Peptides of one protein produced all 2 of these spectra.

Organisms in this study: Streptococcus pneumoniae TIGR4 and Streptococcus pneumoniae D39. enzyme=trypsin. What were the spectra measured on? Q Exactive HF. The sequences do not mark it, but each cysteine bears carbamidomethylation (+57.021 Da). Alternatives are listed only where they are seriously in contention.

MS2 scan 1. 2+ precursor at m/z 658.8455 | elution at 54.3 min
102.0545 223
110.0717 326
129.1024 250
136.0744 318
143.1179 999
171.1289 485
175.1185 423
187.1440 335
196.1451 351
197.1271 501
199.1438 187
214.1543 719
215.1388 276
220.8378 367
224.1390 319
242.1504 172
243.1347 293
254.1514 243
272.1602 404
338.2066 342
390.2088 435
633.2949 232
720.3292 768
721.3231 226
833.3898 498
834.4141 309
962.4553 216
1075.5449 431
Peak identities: {"720.3292": "y6", "214.1543": "a2", "390.2088": "y3", "1075.5449": "y9", "175.1185": "y1", "338.2066": "b3-NH3", "224.1390": "b2-H2O", "633.2949": "y5", "102.0545": "E immonium", "962.4553": "y8", "242.1504": "b2"}
Likeliest peptide: QLLEISQDTNR (firm, 99%)

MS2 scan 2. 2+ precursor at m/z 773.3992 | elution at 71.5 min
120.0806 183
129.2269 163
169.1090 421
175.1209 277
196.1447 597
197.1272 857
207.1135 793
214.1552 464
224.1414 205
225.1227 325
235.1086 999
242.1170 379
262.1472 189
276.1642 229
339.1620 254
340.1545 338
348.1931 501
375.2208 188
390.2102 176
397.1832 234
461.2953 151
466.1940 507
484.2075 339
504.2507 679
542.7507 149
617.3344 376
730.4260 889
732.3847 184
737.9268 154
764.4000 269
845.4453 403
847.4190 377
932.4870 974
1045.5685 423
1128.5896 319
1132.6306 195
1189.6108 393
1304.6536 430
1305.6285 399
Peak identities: {"932.4870": "y8", "730.4260": "y6", "504.2507": "y4", "214.1552": "a2", "1304.6536": "y12", "1045.5685": "y9", "845.4453": "y7", "1189.6108": "y11", "617.3344": "y5", "484.2075": "b5-NH3", "340.1545": "b3-NH3", "225.1227": "b2-NH3", "175.1209": "y1", "764.4000": "precursor-H2O²⁺", "339.1620": "b3-H2O", "276.1642": "y2", "224.1414": "b2-H2O", "390.2102": "y3"}
Likeliest peptide: QLDGSLSDLINNTR (firm, 99%)

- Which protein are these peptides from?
  tRNA modification GTPase MnmE (mnmE, Q04KR8, Streptococcus pneumoniae).

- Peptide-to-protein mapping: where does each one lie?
  QLDGSLSDLINNTR (153-166), QLLEISQDTNR (322-332).

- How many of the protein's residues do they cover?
  25 of 457 residues covered (5%).